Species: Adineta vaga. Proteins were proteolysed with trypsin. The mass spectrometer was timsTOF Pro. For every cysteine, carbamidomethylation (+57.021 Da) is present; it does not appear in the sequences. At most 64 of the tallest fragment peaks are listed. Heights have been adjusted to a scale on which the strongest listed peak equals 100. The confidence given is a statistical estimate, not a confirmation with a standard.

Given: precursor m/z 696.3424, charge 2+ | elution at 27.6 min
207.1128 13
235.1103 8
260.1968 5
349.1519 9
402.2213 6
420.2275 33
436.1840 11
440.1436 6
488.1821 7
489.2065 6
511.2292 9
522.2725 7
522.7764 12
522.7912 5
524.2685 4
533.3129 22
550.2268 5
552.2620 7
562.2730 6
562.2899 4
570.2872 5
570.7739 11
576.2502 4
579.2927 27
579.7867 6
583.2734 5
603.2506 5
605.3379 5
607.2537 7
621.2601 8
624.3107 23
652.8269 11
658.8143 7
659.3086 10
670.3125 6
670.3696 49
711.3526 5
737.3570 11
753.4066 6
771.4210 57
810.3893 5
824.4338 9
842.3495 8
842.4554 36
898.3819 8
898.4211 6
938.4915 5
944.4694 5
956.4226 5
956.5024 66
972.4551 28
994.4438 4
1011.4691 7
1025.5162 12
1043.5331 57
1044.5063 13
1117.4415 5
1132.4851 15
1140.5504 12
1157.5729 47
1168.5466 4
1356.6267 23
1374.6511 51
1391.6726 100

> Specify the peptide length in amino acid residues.
It contains 12 residues.

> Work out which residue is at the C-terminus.
K, that is, lysine.

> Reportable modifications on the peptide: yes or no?
Nope.

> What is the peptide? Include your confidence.
SFNSNATHLCLK, confident, 99%

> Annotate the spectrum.
* 1391.6726 = prec
* 956.5024 = y(8)
* 1043.5331 = y(9)
* 771.4210 = y(6)
* 670.3696 = y(5)
* 1157.5729 = y(10)
* 842.4554 = y(7)
* 420.2275 = y(3)
* 972.4551 = b(9)
* 579.2927 = y(10)++
* 533.3129 = y(4)
* 1132.4851 = b(10)
* 207.1128 = a(2)
* 1025.5162 = y(9)-H2O
* 1140.5504 = y(10)-NH3
* 652.8269 = y(11)++
* 436.1840 = b(4)
* 570.7739 = y(10)-NH3++
* 349.1519 = b(3)
* 235.1103 = b(2)
* 621.2601 = b(6)
* 842.3495 = b(8)-NH3
* 522.2725 = y(9)++
* 402.2213 = y(3)-H2O
* 753.4066 = y(6)-H2O
* 260.1968 = y(2)
* 603.2506 = b(6)-H2O
* 570.2872 = y(10)-H2O++
* 938.4915 = y(8)-H2O
* 550.2268 = b(5)
* 524.2685 = int(HLCL)